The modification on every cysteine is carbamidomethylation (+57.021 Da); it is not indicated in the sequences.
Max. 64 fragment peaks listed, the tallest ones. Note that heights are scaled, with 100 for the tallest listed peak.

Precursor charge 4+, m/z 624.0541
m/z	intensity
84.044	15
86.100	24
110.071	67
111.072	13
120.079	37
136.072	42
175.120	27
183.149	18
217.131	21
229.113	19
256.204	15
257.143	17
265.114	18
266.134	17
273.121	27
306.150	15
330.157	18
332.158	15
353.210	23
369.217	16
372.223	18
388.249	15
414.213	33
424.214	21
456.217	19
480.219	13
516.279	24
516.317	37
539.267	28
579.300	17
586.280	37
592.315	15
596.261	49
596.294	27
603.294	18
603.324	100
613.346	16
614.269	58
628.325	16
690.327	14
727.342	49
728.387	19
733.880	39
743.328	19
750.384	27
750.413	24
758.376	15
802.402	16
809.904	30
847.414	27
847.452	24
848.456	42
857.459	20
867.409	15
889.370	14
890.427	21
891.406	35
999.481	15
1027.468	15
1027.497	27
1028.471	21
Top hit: [Gln->pyro-Glu]-QAFFHLYHPLGSQHPFSAGGVGR - 90%
Mods: cyclisation to pyroglutamate on the N-terminus; Formula: C117H161N33O29; Mass error: -10.6 ppm; Share of listed intensity explained: 41%; Backbone bonds with an ion: 9 of 22; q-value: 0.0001; Order taken from the database: Q1-H5, P9-H14, A18-G22
Explained peaks:
175.120,y1
516.279,y6
603.324,y7
750.384,y8
847.452,y9
733.880,y15++
802.402,y16++
614.269,b5
727.342,b6
890.427,b7
1027.468,b8
596.261,b5-H2O
84.044,a1
999.481,a8
332.158,internal PFS
414.213,internal HLY
110.071,imm(H)
120.079,imm(F)

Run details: Sample source (organism): Homo sapiens. Tryptic peptides from 4 µg cell lysate, injected onto 2 m monolithic silica C18 capillary column (100 µm i.d.), 8 h gradient at 500 nL/min, TripleTOF 5600. Digestion of the proteins employed trypsin. These spectra were measured on TripleTOF 5600.